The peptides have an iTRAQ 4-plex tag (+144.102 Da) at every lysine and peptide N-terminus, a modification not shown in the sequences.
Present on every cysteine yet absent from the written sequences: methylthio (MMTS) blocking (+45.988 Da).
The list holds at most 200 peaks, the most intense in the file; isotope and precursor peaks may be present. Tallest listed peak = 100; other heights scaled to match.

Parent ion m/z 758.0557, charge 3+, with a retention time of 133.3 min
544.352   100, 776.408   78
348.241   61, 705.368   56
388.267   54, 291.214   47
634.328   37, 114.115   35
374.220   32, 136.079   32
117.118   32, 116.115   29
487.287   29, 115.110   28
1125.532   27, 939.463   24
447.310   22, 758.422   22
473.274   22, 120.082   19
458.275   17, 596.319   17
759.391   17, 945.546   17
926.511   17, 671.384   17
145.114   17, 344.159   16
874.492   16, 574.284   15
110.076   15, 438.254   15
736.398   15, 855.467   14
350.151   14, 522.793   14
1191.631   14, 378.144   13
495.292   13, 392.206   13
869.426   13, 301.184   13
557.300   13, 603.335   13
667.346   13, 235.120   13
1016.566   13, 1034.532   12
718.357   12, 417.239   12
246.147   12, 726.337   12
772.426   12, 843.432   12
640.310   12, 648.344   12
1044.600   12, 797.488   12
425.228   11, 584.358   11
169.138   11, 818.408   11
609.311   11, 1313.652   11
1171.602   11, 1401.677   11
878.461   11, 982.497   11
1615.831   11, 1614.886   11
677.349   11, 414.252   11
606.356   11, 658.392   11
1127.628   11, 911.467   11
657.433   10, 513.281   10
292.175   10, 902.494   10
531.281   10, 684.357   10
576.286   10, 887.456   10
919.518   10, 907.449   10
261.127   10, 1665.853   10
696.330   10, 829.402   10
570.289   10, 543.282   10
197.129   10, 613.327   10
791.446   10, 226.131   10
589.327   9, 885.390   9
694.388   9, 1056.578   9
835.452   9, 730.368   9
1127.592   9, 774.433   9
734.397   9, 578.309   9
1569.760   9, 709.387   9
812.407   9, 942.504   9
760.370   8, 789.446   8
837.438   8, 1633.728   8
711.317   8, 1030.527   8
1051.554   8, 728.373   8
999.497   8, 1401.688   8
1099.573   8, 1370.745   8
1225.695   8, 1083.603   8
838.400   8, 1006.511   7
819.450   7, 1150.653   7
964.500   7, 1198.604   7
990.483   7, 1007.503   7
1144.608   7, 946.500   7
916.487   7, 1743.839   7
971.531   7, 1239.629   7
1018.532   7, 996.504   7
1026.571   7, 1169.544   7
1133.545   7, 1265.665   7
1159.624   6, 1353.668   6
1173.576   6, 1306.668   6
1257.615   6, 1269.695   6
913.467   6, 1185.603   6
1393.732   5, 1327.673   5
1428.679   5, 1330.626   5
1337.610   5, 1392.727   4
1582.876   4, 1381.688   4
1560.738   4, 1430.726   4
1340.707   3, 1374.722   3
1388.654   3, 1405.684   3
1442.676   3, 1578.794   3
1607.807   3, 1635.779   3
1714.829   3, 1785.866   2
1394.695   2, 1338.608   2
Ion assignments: 114.115 is reporter ion | 115.110 is reporter ion | 116.115 is reporter ion | 117.118 is reporter ion | 120.082 is immonium F | 136.079 is immonium Y | 291.214 is y1 | 348.241 is y2 | 374.220 is b2 | 447.310 is y3 | 544.352 is y4 | 634.328 is b4 | 657.433 is y5 | 667.346 is y11++ | 705.368 is b5 | 776.408 is b6 | 902.494 is y7-NH3 | 911.467 is a7 | 919.518 is y7 | 939.463 is b7 | 1016.566 is y8-H2O | 1125.532 is b9 | 1353.668 is b11
Potential peptides: {"TQPYAAYADLDFDIPVGK": "confident"}
Modified residues: only the fixed ones
Elemental formula: C100[13C]6H158N22[15N]2O31
Explained intensity: 33%
Protein: NADH-quinone oxidoreductase subunit D (nuoD, B5EN68)
Location: 257-274
Taxon: Acidithiobacillus ferrooxidans
Residues whose order the peaks leave open: T1-Q2, P3-Y4, A8-D9, L10-D11, F12-D13

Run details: The biological source of the sample is Acidithiobacillus ferrooxidans ATCC 53993. The sample: strain: ATCC 53993; material: cells; itraq mix: control (114), adapted to 100 mM CdSO4 (115), 60 min shock in 75 mM CdSO4 (116). Protease for the digest: trypsin. Data were collected on TripleTOF 5600.